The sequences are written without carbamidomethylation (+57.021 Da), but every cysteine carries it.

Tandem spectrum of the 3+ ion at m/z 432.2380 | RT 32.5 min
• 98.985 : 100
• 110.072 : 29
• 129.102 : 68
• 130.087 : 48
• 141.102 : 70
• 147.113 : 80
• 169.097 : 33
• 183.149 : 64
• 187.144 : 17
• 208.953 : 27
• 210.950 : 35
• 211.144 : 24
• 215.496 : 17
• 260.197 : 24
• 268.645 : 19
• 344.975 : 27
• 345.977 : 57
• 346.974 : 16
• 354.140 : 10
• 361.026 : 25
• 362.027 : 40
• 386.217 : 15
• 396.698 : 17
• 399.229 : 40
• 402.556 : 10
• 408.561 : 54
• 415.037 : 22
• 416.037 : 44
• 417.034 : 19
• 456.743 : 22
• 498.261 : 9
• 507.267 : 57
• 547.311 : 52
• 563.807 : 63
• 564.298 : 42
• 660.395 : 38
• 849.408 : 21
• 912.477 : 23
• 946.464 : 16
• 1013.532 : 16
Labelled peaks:
147.11,y1 +K
260.20,y2 +L
547.31,y5 +DAT
660.40,y6 +I
399.23,y7^2+ +H
912.48,y8 +D
456.74,y8^2+
1013.53,y9 +T
507.27,y9^2+
563.81,y10^2+ +L
408.56,y11^3+ +P
169.10,b2 +AP
498.26,b5 +LTD
129.10,y1-H2O
130.09,y1-NH3
141.10,a2
183.15,internal-PL-CO
211.14,internal-PL
354.14,internal-TDH
110.07,Imm-H
First choice: APLTDHIDATLK (confidence 99%)
Modifications: none
Formula: C57H95N15O19
Monoisotopic mass: 1293.6929 Da
Mass error: -0.5 ppm
Matched intensity: 58%
Cleavages seen: 9 of 11
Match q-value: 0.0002
Residues whose order the peaks leave open: D8-T10

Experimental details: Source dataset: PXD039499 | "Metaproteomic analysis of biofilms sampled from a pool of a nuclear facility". The peptides come from proteins digested with trypsin. MS used: Q Exactive HF.